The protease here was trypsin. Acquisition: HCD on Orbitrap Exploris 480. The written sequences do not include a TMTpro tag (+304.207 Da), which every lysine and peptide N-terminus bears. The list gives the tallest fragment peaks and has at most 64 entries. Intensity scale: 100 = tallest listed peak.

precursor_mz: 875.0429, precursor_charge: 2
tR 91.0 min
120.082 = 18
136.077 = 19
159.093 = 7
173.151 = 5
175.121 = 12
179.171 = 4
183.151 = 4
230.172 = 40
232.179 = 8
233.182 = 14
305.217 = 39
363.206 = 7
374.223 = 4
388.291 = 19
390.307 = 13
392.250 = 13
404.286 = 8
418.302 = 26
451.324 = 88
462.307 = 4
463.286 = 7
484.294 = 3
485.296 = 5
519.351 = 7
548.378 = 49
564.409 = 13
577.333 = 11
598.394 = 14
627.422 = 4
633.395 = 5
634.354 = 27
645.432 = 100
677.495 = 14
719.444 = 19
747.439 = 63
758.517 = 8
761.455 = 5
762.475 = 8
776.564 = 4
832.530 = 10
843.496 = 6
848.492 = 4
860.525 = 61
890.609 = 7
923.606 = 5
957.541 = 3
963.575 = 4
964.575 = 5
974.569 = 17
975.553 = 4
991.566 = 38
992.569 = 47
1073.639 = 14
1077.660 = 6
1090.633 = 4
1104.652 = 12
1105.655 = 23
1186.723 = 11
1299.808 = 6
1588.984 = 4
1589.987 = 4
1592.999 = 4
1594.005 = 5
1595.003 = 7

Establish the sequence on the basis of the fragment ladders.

The 2+ precursor at m/z 875.0429 corresponds to a neutral mass of 1748.071 Da.

y series, C-terminal residue first, counted from water plus a proton (19.018):
y1 451.324: +432.306 = K(+304.21)
y2 548.378: +97.054 = P
y3 645.432: +97.054 = P
y4 758.517: +113.085 = L/I
Delta mass, final y ion to intact peptide (MH+): 990.56 = residues not identified by this step

b ladder from the N-terminus, baseline proton = 1.007:
b1 392.250: +391.243 = S with the terminal +304.21
b2 463.286: +71.036 = A
b3 577.333: +114.047 = N
b4 634.354: +57.021 = G
b5 747.439: +113.085 = L/I
b6 860.525: +113.086 = L/I
b7 991.566: +131.041 = M
b8 1104.652: +113.086 = L/I
The last b ion falls 626.42 short of MH+ minus water, which corresponds to residues not identified by this step

The match is the peptide SANGLLMLPPK. Its calculated mass is 1748.052 Da. These steps cannot tell L from I.

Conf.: near certain
Peak assignments: 305.217 [cleaved tag], 392.250 [b1], 451.324 [y1], 463.286 [b2], 548.378 [y2], 577.333 [b3], 627.422 [y3-H2O], 634.354 [b4], 645.432 [y3], 719.444 [a5], 747.439 [b5], 758.517 [y4], 832.530 [a6], 843.496 [b6-NH3], 860.525 [b6], 963.575 [a7], 991.566 [b7], 992.569 [b7 isotope], 1104.652 [b8]